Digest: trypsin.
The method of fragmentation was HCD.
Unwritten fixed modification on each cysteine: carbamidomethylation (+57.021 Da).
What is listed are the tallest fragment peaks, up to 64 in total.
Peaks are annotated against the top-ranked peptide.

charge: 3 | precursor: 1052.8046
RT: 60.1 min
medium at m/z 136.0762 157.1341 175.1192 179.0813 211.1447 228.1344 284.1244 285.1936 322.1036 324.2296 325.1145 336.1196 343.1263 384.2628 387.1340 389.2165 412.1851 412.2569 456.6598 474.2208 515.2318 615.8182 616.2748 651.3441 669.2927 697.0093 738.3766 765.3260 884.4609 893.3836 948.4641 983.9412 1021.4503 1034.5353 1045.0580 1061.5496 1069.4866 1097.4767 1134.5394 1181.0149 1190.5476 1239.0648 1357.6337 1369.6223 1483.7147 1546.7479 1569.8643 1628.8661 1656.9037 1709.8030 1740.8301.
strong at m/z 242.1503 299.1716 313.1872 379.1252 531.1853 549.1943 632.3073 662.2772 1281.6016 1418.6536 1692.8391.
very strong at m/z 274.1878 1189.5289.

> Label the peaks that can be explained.
1189.5289,y20^2+
274.1878,y2
379.1252,b3
1418.6536,y11
1281.6016,y10
242.1503,IQ internal
549.1943,b5-H2O
662.2772,b6-H2O
1239.0648,y21^2+
1181.0149,y20-NH3^2+
1134.5394,y9
1021.4503,y8
322.1036,b2
1190.5476,b11
175.1192,y1
389.2165,y3
1709.8030,y13
284.1244,PGE internal
765.3260,y6
983.9412,y16^2+
136.0762,Imm-Y
893.3836,y7
412.1851,PGEQ internal
179.0813,a1

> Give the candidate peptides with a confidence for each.
[Carbamyl]-YDGSTIVPGEQGAEYQHFIQQCTDDVR
P(correct): 0.99

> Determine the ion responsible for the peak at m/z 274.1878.
m/z 274.1878 is due to y2, that is, the last 2 residues (VR), charge 1+.

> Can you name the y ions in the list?
y1, y2, y3, y6, y7, y8, y9, y10, y11, y13, y16, y20 and y21.